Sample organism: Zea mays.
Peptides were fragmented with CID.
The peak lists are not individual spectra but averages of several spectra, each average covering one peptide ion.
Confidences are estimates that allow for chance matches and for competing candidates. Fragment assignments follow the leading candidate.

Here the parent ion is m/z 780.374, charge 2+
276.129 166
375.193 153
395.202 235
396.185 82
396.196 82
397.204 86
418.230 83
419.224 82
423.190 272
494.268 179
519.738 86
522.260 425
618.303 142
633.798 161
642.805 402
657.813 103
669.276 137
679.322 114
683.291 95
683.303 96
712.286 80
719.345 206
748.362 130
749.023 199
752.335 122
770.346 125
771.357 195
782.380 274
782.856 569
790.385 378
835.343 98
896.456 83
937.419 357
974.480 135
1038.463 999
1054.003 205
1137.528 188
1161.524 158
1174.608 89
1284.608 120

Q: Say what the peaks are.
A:
ion	m/z
y4	418.230
y6 +AE	618.303
y7 +T	719.345
y8 +A	790.385
y9 +M(ox)	937.419
y10 +T	1038.463
y10++	519.738
y11 +V	1137.528
y12 +F	1284.608
y12++	642.805
b3 +GFA	276.129
b4 +F	423.190
b5 +V	522.260
b7 +TM(ox)	770.346
y10-CH4SO	974.480
y12-H2O++	633.798
b7-H2O	752.335
a4	395.202
a5	494.268
prec-CH4SO++	748.362
prec-H2O++	771.357
int(AFVT)	419.224

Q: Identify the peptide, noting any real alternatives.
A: GFAFVTM(ox)ATAEEAAK [very strong]

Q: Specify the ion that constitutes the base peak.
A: mz=1038.463; ion=y10; description=the last 10 residues (TMATAEEAAK), charge 1+

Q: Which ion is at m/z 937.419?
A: The m/z 937.419 peak is y9, meaning the last 9 residues (MATAEEAAK), charge 1+.

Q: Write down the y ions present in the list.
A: y4, y6, y7, y8, y9, y10, y11 and y12.

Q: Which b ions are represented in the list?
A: b3, b4, b5 and b7.